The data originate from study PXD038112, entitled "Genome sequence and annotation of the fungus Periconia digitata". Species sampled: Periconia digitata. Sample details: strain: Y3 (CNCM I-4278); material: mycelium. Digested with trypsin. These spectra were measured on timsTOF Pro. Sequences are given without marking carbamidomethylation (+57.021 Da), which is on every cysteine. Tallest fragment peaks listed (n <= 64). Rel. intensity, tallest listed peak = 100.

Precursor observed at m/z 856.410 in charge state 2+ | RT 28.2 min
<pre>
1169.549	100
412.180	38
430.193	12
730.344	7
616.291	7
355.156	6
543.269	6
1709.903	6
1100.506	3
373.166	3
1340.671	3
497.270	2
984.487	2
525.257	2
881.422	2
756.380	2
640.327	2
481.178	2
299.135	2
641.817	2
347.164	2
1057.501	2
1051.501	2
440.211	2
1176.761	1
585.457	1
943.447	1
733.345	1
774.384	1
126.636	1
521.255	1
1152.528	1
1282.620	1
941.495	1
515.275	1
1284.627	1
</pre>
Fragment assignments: 347.164 -> y3 +GDR; 616.291 -> y6 +PTA; 730.344 -> y7 +N; 943.447 -> y9 +NV; 1169.549 -> y11 +PE; 1282.620 -> y12 +I; 641.817 -> y12^2; 756.380 -> y15^2 +ATG; 373.166 -> b4; 430.193 -> b5 +G; 543.269 -> b6 +I; 640.327 -> b7 +P; 1152.528 -> y11-17; 355.156 -> b4-18; 412.180 -> b5-18; 525.257 -> b6-18; 515.275 -> a6; 440.211 -> internal PENV
Peptide: [+42.0106]-ASATGIPENVNPTAGDR
Assignment confidence: 99%
Competing matches: none
Mods: acetylation on the N-terminus
Calculated mass: 1710.8173 Da
Matched intensity: 84%
Backbone bonds with an ion: 9 of 16
From protein: Cytochrome b561 domain-containing protein (PDIGIT_LOCUS7628, A0A9W4XVI2)
Organism: Periconia digitata
Measured neutral mass: 1710.805 Da